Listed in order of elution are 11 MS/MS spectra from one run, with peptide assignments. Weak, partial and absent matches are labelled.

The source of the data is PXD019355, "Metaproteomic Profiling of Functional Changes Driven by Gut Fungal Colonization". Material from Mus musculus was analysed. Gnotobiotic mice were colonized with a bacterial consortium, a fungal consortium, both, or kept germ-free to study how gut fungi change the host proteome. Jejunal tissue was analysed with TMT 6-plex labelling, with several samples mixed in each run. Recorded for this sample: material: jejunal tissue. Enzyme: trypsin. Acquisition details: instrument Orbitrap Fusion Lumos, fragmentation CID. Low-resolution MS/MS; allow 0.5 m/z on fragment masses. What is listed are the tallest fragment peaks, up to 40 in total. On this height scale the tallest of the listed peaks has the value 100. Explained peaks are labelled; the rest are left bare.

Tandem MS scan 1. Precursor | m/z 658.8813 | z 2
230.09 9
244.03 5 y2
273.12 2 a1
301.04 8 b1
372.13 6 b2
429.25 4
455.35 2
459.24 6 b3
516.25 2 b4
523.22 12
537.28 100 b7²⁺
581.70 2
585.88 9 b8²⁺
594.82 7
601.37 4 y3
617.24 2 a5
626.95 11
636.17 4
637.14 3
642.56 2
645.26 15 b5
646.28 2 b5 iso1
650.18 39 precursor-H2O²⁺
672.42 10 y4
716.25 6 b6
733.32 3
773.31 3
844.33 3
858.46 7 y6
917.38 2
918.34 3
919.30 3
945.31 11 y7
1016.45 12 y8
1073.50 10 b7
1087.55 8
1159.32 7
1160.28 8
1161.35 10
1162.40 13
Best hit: (+229.16)-AASGEAK(+229.16)PQ (prob. 0.99)

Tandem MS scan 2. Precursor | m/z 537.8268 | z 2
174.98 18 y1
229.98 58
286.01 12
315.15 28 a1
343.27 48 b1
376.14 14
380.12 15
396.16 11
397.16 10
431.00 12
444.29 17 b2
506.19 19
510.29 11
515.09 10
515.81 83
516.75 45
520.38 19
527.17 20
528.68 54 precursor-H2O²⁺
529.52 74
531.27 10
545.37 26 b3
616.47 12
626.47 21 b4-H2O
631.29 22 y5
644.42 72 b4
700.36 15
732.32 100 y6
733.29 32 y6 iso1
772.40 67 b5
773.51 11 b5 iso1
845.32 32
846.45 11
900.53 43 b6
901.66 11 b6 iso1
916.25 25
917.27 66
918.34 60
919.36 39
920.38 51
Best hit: (+229.16)-ITTVQQR (prob. 0.99)

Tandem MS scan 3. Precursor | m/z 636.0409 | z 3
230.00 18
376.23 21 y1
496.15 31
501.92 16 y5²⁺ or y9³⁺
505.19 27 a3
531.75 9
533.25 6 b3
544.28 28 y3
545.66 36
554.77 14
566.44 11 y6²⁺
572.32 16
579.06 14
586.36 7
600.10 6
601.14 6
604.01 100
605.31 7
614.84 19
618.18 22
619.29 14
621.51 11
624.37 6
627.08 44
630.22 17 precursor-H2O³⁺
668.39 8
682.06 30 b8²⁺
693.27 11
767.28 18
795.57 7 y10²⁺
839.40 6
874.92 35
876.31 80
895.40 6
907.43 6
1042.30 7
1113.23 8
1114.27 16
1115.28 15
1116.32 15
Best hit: (+229.16)-SSEIEETK(+229.16)PAK(+229.16) (prob. 0.99)

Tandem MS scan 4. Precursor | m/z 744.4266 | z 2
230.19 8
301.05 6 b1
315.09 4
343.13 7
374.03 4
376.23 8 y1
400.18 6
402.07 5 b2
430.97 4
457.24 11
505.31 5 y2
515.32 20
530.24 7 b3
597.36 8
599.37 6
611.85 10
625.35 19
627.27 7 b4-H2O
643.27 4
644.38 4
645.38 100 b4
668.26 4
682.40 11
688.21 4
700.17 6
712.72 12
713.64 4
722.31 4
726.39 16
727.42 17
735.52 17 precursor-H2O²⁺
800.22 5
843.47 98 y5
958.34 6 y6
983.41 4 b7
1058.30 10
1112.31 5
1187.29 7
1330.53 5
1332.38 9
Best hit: (+229.16)-ATQDPQIEK(+229.16) (prob. 0.99)

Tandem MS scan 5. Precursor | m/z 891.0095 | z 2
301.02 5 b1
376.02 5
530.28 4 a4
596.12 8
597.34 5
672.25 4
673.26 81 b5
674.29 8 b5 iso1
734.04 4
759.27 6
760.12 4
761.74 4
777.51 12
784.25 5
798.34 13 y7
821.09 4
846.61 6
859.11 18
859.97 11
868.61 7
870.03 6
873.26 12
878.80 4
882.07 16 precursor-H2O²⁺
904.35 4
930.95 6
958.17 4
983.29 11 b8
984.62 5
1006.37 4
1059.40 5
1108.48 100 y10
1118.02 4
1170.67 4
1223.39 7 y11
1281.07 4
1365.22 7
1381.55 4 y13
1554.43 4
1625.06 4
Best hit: (+229.16)-AVSADPNVPNVIVTR (prob. 0.55)

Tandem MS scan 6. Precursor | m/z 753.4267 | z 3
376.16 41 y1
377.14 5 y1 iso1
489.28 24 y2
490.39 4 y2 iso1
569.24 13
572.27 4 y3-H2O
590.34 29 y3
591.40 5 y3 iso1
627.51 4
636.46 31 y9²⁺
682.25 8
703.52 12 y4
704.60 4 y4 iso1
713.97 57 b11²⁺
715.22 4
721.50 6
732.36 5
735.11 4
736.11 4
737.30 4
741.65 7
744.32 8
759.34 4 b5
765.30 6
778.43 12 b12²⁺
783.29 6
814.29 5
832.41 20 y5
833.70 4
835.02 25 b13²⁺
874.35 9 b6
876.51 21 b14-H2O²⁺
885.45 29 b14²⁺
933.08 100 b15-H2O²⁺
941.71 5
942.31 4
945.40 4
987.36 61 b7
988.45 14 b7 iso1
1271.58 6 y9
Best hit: (+229.16)-SNQTVDIPENVEITLK(+229.16) (prob. 0.99)

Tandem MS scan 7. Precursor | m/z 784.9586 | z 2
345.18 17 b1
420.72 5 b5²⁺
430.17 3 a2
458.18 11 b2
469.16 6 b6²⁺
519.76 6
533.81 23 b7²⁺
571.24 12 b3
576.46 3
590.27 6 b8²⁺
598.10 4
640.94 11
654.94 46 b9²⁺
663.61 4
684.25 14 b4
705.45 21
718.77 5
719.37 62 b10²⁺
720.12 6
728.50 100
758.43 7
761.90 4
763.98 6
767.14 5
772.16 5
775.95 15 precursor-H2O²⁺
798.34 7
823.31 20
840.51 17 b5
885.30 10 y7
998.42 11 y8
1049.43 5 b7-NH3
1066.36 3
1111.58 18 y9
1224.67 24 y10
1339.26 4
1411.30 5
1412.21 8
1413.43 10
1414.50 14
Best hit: (+229.16)-DILLRPELEEL (prob. 0.99)

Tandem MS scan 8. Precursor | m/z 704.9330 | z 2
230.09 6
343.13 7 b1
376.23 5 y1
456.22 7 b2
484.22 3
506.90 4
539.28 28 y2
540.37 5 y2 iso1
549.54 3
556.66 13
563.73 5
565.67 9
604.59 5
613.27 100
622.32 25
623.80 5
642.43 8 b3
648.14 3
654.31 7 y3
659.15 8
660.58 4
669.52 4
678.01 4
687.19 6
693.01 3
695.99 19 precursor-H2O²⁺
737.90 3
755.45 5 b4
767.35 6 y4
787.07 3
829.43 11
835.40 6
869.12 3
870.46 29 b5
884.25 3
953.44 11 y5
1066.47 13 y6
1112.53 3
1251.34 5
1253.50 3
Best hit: (+229.16)-ILWLDYK(+229.16) (prob. 0.99)

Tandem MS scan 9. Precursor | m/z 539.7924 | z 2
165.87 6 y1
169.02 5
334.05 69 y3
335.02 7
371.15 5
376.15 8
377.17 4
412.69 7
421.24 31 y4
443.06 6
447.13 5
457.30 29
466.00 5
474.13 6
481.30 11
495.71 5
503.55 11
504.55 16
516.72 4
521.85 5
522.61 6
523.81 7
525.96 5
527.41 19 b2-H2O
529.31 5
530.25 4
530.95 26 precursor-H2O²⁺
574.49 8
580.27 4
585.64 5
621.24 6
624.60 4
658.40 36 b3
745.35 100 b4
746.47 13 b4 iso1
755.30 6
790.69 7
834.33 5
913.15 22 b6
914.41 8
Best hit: (+229.16)-EWISPAF (prob. 0.80)

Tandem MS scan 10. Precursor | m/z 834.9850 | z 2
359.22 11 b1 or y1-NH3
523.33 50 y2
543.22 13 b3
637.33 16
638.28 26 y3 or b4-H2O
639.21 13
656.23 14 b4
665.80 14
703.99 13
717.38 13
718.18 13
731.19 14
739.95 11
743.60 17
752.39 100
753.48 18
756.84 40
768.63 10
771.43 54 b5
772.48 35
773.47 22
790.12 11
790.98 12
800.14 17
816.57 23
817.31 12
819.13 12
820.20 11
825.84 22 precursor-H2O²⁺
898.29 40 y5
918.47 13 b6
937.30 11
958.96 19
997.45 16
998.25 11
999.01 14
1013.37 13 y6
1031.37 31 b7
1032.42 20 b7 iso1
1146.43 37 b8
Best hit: (+229.16)-EAILDFLDFK(+229.16) (prob. 0.99)

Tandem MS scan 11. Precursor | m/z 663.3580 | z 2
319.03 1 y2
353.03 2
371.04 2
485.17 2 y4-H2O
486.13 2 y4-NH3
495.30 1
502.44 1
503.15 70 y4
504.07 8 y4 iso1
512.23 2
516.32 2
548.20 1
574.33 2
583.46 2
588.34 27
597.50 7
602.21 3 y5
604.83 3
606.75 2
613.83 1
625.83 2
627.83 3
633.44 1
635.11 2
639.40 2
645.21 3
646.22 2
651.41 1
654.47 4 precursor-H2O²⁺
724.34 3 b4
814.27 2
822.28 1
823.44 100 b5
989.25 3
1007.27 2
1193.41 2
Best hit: (+229.16)-LFSFVPSWN (prob. 0.99)